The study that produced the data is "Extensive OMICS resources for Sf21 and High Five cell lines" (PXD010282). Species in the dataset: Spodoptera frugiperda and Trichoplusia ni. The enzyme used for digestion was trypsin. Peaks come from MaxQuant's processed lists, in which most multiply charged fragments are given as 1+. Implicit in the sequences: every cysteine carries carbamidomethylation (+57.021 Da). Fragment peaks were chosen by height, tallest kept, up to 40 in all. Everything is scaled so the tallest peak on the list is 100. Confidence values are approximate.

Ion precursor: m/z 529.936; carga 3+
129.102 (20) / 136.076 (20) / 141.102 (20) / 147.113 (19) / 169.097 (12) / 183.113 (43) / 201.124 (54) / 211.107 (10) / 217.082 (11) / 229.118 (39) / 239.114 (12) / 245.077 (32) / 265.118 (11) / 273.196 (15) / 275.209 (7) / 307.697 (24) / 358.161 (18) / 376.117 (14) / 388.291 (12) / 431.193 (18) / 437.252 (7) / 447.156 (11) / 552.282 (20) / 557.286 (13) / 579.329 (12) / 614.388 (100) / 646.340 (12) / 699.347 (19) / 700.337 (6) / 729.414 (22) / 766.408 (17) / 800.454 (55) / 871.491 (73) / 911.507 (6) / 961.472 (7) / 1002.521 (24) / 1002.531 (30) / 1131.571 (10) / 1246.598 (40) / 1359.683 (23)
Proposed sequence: EVLDEMAADPELKK
Certainty: 99%
Modified residues: none
Elemental formula: C68H114N16O25S
Theoretical neutral mass: 1586.7862 Da
Share of listed intensity explained: 69%
Cleavages seen: 11 of 13
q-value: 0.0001
Order taken from the database: E1-V2, P10-E11
Annotated peaks: y5 at 614.388, y8 at 871.491, y7 at 800.454, a2 at 201.124, y11 at 1246.598, b2 at 229.118, DE internal at 245.077, y9 at 1002.531, y5(2+) at 307.697, y12 at 1359.683, y6 at 729.414, y1-18 at 129.102, y1 at 147.113, LDE internal at 358.161, DEM internal at 376.117, y10-18(2+) at 557.286, y3 at 388.291, DEMA internal at 447.156, DE-28 internal at 217.082, b2-18 at 211.107, y10 at 1131.571, y2 at 275.209